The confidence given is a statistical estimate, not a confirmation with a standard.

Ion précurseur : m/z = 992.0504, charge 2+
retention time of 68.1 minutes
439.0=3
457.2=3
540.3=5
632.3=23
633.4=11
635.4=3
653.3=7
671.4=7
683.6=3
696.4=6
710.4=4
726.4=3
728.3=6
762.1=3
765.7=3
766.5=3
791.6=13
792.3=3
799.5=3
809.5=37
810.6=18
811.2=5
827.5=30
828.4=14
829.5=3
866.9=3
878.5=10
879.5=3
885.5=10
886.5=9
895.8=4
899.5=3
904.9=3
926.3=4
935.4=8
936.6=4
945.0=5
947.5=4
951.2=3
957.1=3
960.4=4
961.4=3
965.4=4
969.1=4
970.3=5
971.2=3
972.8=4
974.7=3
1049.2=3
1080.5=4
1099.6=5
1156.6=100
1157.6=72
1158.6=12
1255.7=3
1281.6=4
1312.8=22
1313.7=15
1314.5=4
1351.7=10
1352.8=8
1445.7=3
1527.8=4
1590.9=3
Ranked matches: {"AGSGALTLGVPSSPGVPAAFAR": "90%"}
Modifications: none; Elemental formula: C88H143N25O27; Theoretical neutral mass: 1982.0585 Da; Error: +14.0 ppm; Intensity explained: 69%; Backbone bonds with an ion: 7 of 21; Neutral mass: 1982.086 Da
Peaks accounted for: y6 = 632.3, y9 = 885.5, y12 = 1156.6, y13 = 1255.7, y14 = 1312.8, b6 = 457.2, b8 = 671.4, b9 = 728.3, b10 = 827.5, b16 = 1351.7, b19 = 1590.9, b7-H2O = 540.3, b8-H2O = 653.3, b9-H2O = 710.4, b10-H2O = 809.5, a10 = 799.5, y6 13C = 633.4, b10-H2O 13C = 810.6, b10 13C = 828.4, y12 13C = 1157.6, y14 13C = 1313.7, b16 13C = 1352.8

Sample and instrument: The sample: organism: Azotobacter chroococcum; strain: NCIMB 8003; material: cells. Cleaved with trypsin. MS instrument: Orbitrap Fusion | fragmentation: CID. Low-resolution MS/MS; allow 0.5 m/z on fragment masses.